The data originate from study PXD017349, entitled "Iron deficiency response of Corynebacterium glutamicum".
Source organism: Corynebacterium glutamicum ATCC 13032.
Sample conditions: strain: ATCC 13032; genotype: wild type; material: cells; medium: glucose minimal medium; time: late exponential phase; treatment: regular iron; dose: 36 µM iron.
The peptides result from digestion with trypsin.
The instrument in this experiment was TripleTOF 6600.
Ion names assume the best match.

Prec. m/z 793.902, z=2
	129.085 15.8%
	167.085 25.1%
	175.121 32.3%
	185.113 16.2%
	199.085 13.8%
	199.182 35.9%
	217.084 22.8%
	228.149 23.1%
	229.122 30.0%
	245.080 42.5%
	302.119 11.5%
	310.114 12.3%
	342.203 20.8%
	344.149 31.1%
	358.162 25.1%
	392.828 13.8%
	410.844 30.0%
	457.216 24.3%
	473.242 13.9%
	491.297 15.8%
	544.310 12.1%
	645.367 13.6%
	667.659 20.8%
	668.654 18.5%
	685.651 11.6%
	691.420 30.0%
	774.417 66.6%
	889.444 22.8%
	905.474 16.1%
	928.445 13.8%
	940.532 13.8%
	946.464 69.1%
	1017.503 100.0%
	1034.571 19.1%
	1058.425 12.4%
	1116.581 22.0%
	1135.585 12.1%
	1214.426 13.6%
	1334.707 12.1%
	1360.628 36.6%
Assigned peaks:
y1+ +R 175.121
y5+ 544.310
y6+ +T 645.367
y7+ +E 774.417
y8+ +D 889.444
y9+ +G 946.464
y10+ +A 1017.503
y11+ +V 1116.581
y13+ +DE 1360.628
b3+ +LLD 342.203
y2-H2O+ 228.149
y9-H2O+ 928.445
a2+ 199.182
internal DE-CO 217.084
internal DE 245.080
internal DEV 344.149
internal LDE 358.162
Interpretation: LLDEVAGDETAVQAR (high)
PTMs: none
Formula: C66H111N19O26
Bonds covered: 10 of 14
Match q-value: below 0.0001
Protein match: 3-oxoacyl-(Acyl-carrier-protein) synthase (Cgl2495, Q8NMS0)
Position in protein: 673-687
Protein's organism: Corynebacterium glutamicum
Measured neutral mass: 1585.789 Da
Stretches of unproven order: A11-A14